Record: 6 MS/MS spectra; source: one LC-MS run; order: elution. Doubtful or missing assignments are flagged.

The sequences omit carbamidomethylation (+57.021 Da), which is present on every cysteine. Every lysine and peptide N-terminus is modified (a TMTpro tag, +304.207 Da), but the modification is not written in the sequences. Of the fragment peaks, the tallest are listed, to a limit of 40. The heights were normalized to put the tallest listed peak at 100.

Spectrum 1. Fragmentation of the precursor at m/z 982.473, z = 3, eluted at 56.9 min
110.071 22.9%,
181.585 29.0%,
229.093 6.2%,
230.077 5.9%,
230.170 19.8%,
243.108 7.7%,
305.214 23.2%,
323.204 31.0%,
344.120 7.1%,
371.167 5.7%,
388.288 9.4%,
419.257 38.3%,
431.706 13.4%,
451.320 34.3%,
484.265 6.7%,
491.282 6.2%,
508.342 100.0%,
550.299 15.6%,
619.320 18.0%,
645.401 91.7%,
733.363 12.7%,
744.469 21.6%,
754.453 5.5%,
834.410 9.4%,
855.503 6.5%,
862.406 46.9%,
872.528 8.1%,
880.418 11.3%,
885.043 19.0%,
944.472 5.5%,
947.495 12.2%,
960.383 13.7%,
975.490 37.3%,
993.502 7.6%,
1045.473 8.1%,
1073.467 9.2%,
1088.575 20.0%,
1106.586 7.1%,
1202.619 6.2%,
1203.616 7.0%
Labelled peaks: imm(H) (110.071) | NN internal (229.093) | ND internal (230.077) | NQ internal (243.108) | whole tag (305.214) | y3^2 (323.204) | NND internal (344.120) | NQQ internal (371.167) | b1 (419.257) | y1 (451.320) | y2 (508.342) | b2 (550.299) | b3-H3PO4 (619.320) | y3 (645.401) | b4-H3PO4 (733.363) | y4 (744.469) | y5-NH3 (855.503) | b5-H3PO4 (862.406) | y5 (872.528) | b5 (960.383) | b6-H3PO4 (975.490) | a6 (1045.473) | b6 (1073.467) | b7-H3PO4 (1088.575) | b8-H3PO4 (1202.619) | b8-H3PO4 M+1 (1203.616)
First choice: NMS(ph)NEIINNDNSTNQQVHGK (0.99)
Formula: C105[13C]14H196N33[15N]4O45PS | Theoretical neutral mass: 2944.3995 Da | Explained intensity: 79% | Cleavages seen: 9 of 19

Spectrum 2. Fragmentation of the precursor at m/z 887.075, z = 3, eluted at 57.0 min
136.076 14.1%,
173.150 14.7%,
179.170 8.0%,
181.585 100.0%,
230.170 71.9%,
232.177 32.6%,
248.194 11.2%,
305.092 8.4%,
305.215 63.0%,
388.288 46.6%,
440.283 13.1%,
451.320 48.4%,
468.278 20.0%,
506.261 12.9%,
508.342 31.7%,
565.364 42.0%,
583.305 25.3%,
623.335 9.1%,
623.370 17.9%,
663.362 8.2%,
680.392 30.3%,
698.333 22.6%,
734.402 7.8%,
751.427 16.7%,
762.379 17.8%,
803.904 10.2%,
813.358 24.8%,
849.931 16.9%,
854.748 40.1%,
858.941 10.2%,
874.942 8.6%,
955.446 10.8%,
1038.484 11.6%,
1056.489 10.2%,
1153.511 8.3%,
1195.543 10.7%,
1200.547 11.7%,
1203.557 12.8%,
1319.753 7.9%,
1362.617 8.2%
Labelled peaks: imm(Y) (136.076) | whole tag (305.215) | a1 (440.283) | y1 (451.320) | b1 (468.278) | y2 (565.364) | b2 (583.305) | b5^2 (623.335) | y3-NH3 (663.362) | y3 (680.392) | b3 (698.333) | b7^2 (762.379) | b8-H3PO4^2 (803.904) | b4 (813.358) | y9-H3PO4^2 (874.942) | y5 (955.446) | y6-H3PO4 (1038.484) | y7-H3PO4 (1153.511)
First choice: YDDDKYDT(ph)CDDNK (0.99)
Formula: C91[13C]21H171N20[15N]6O43PS | Theoretical neutral mass: 2658.1978 Da | Explained intensity: 43% | Cleavages seen: 10 of 12

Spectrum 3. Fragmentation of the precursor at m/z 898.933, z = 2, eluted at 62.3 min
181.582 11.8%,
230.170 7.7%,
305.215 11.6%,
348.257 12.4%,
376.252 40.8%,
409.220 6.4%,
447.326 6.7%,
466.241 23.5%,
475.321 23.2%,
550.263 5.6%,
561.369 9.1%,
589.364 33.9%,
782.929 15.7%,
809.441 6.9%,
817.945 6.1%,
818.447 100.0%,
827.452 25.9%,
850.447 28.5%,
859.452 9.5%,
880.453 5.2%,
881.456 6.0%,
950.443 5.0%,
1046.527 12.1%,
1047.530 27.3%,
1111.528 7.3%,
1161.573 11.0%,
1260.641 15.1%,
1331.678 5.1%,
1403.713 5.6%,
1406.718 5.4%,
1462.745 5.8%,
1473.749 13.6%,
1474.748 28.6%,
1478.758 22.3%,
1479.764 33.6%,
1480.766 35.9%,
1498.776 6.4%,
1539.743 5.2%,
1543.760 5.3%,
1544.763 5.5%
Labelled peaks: whole tag (305.215) | a1 (348.257) | b1 (376.252) | y3 (409.220) | a2 (447.326) | b2 (475.321) | a3 (561.369) | b3 (589.364) | y8-CH4SO (880.453)
First choice: AVNPS(ph)ISSTM(ox)YRA (0.35) or AVNPSIS(ph)STM(ox)YRA (0.25) or AVNPSISS(ph)TM(ox)YRA (0.20) or AVNPSISST(ph)M(ox)YRA (0.05)
The doubt is over which residue is modified.

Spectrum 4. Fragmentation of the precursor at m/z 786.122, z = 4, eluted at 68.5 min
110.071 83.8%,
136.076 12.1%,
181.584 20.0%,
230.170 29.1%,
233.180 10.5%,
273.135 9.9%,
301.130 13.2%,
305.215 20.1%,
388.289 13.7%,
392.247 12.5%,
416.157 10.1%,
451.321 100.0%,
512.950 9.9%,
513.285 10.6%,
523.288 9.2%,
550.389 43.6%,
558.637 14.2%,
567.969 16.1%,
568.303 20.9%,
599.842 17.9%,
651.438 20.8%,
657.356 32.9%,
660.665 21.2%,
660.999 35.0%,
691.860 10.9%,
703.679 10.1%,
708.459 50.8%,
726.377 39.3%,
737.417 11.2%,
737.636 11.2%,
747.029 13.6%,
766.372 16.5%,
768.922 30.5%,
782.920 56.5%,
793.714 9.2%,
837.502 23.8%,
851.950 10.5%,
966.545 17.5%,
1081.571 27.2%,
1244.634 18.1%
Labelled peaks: imm(H) (110.071) | imm(Y) (136.076) | HY-CO internal (273.135) | HY internal (301.130) | whole tag (305.215) | b1 (392.247) | HYD internal (416.157) | y1 (451.321) | b2 (523.288) | y2 (550.389) | b5^2 (599.842) | y3 (651.438) | b6^2 (657.356) | b7-H3PO4^2 (691.860) | y4 (708.459) | b4 (766.372) | y5 (837.502) | y6 (966.545) | y7 (1081.571) | y8 (1244.634)
First choice: SMNEKDS(ph)S(ph)IHYDEEGTVK (0.95)
Formula: C109[13C]21H210N26[15N]6O50P2S | Theoretical neutral mass: 3140.4596 Da | Explained intensity: 58% | Cleavages seen: 13 of 17

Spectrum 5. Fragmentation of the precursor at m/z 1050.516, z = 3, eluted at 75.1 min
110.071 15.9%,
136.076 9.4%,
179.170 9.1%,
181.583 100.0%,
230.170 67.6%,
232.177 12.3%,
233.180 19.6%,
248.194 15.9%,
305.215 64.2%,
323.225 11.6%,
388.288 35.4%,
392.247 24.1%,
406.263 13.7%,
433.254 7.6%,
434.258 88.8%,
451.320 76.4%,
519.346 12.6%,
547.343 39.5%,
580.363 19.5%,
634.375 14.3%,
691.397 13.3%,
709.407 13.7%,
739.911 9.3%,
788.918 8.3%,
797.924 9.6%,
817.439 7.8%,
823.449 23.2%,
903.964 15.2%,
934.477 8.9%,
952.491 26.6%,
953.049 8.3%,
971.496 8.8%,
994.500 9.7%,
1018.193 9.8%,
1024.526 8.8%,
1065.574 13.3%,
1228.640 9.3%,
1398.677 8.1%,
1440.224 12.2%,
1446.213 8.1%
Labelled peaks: imm(Y) (136.076) | whole tag (305.215) | a1 (406.263) | b1 (434.258) | y1 (451.320) | a2 (519.346) | b2 (547.343) | y2 (580.363) | b3 (634.375) | y3-H2O (691.397) | y3 (709.407) | b8-H3PO4^2 (739.911) | b5-H3PO4 (817.439) | y4 (823.449) | y5-H2O (934.477) | y5 (952.491) | y6 (1065.574) | y7 (1228.640)
First choice: EISS(ph)NKNDDTEYIENEEK (0.95)
Formula: C112[13C]21H213N26[15N]6O52P | Theoretical neutral mass: 3148.5271 Da | Explained intensity: 52% | Cleavages seen: 10 of 17

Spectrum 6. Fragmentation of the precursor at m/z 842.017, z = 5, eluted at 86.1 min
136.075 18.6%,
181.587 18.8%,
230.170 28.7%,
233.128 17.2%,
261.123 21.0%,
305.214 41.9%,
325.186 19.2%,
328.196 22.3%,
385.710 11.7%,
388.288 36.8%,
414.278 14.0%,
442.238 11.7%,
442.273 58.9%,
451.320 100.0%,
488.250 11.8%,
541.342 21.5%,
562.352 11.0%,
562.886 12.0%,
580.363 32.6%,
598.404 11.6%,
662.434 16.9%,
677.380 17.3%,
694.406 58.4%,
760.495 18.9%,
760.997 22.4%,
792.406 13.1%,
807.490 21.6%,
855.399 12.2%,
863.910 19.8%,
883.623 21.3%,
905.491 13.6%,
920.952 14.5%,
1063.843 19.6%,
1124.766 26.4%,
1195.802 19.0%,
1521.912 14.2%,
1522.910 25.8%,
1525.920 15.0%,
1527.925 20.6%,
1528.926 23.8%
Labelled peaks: whole tag (305.214) | b3^2 (328.196) | a1 (414.278) | b5^2 (442.238) | b1 (442.273) | y1 (451.320) | b2 (541.342) | y2-H2O (562.352) | y2 (580.363) | y3-NH3 (677.380) | y3 (694.406) | KEDD internal (792.406) | y4 (807.490)
First choice: HVNNNLDNNRDDICS(ph)TDLKEDDILNEK (0.60) or HVNNNLDNNRDDICST(ph)DLKEDDILNEK (0.30)
The doubt is over which residue is modified.

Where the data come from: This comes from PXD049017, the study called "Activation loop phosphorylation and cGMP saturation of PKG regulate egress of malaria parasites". The biological source of the sample is Plasmodium falciparum 3D7. The study examines how stimulation loop phosphorylation (T695) and cGMP binding regulate the Plasmodium falciparum cGMP-dependent protein kinase PKG during egress. Schizonts from a PKG-GFP control line and rapamycin-treated T695A and T695E mutant lines were synchronised with compound 2, released for 15 minutes, and profiled by TMTpro 18-plex phosphoproteomics. All conditions are mixed in each run. Conditions of this sample: strain: 3D7; material: schizonts; treatment: compound 2 for 2 h then washout for 15 min; extract: phosphopeptides (SMOAC TiO2 and Fe-NTA), high pH reversed-phase fraction; tmt mix: PKG-GFP control, pkg T695A and pkg T695E lines (rapamycin treated), 3 biological x 2 technical replicates; fraction: 4. Digestion: trypsin. Spectra were recorded on Orbitrap Eclipse using HCD fragmentation.